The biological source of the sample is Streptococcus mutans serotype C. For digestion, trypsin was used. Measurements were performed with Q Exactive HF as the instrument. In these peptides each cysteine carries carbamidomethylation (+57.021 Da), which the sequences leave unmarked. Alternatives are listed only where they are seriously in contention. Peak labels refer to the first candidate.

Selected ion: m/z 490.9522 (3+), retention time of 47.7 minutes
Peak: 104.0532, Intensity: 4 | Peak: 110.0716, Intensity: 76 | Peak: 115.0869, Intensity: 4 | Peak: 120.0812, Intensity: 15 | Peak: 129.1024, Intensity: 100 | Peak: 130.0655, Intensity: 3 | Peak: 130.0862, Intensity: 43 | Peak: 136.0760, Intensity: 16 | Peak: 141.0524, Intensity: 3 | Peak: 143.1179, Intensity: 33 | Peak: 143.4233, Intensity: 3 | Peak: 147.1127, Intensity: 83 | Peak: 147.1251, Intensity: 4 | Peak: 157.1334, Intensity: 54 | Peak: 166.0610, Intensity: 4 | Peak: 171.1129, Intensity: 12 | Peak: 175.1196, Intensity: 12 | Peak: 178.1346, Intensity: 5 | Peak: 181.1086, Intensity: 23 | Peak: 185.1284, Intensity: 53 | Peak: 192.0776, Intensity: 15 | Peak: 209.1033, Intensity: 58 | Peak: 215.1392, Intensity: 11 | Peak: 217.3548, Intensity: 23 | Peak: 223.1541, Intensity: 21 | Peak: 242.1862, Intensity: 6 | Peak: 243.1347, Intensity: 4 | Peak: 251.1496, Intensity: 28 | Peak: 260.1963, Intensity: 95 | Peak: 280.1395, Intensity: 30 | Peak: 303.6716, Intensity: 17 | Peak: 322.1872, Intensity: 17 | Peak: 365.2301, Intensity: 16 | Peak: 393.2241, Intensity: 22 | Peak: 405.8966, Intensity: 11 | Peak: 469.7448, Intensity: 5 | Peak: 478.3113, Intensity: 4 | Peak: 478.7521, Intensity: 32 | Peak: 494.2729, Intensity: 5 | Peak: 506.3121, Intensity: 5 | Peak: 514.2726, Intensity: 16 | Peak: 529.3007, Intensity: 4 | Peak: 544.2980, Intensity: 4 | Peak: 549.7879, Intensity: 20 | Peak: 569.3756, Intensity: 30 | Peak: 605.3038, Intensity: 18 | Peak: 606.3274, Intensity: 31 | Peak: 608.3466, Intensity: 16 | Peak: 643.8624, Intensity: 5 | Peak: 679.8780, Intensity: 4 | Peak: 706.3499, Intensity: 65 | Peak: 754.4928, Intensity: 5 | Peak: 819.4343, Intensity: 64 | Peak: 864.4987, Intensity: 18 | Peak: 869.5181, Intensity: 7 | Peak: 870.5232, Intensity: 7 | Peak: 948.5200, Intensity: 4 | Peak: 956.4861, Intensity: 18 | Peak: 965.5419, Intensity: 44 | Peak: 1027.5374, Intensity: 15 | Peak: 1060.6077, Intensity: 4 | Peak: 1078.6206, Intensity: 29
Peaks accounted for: 110.07 [H immonium]; 129.10 [y_1-18]; 130.09 [y_1-17]; 136.08 [Y immonium]; 147.11 [y_1]; 157.13 [a_2]; 181.11 [internal AH-28]; 185.13 [b_2]; 209.10 [internal AH]; 215.14 [internal LT]; 223.15 [internal HL-28]; 242.19 [y_2-18]; 251.15 [internal HL]; 260.20 [y_2]; 280.14 [internal AAH]; 322.19 [internal AHL]; 365.23 [a_4]; 393.22 [b_4]; 405.90 [y_10(3+)]; 478.31 [a_5]; 506.31 [b_5]; 606.33 [b_11(2+)]; 608.35 [y_10(2+)]; 643.86 [y_11(2+)]; 864.50 [y_7]; 948.52 [y_8-17]; 965.54 [y_8]; 1060.61 [y_9-18]; 1078.62 [y_9]
Possible sequences:
  LAAHLTGYRIDIK (confident, 99%)
Monoisotopic mass: 1469.8354 Da
Mass error: -0.5 ppm
Bonds covered: 7 of 12
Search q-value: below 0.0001
Organism: Streptococcus mutans
Observed mass: 1469.835 Da
Stretches of unproven order: L1-A2, G7-D11